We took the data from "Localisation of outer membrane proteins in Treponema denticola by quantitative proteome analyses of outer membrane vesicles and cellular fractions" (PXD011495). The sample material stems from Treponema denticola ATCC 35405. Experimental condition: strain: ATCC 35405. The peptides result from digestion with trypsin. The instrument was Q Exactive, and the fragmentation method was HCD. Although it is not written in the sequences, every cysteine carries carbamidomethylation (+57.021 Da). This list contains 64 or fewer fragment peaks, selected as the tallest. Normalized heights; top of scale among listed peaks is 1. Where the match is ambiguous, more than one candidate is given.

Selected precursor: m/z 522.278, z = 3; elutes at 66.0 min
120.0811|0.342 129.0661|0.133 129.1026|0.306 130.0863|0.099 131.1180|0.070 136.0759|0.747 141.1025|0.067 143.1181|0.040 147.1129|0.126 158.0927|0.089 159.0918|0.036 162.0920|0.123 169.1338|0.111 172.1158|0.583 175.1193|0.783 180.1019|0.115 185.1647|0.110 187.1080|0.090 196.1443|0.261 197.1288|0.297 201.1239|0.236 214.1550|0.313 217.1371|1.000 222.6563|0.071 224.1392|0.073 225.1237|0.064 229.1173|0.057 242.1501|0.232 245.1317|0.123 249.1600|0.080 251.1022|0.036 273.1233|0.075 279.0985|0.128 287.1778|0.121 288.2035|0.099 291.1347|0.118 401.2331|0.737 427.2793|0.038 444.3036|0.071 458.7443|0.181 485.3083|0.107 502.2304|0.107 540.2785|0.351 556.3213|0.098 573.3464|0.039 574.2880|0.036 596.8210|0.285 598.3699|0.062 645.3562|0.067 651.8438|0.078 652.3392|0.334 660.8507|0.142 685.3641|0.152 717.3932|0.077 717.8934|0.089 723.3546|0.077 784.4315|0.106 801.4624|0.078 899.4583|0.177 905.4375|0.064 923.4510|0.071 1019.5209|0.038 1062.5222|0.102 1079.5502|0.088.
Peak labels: 175.1193 = y1 +R | 444.3036 = y3 +LR | 222.6563 = y3^2 | 573.3464 = y4 +E | 287.1778 = y4^2 | 801.4624 = y6 +VE | 401.2331 = y6^2 | 458.7443 = y7^2 +D | 1079.5502 = y8 +Y | 540.2785 = y8^2 | 596.8210 = y9^2 +I | 660.8507 = y10^2 +Q | 717.3932 = y11^2 +L | 245.1317 = b2 +ML | 158.0927 = y1-17 | 427.2793 = y3-17 | 556.3213 = y4-17 | 685.3641 = y5-17 | 784.4315 = y6-17 | 899.4583 = y7-17 | 1062.5222 = y8-17 | 651.8438 = y10-18^2 | 652.3392 = y10-17^2 | 217.1371 = a2 | 201.1239 = internal-VE-28 | 214.1550 = internal-LQ-28 | 229.1173 = internal-VE | 242.1501 = internal-LQ | 251.1022 = internal-YD-28 | 279.0985 = internal-YD | 136.0759 = immonium Y | 717.8934 = y11^2 iso1
Ranked matches:
1) MLQIYDVEELRR | 99%
Modified residues: none
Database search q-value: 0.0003
Protein: Threonine synthase, putative (TDE_2192, Q73KM5)
Protein's organism: Treponema denticola
Neutral mass: 1563.812 Da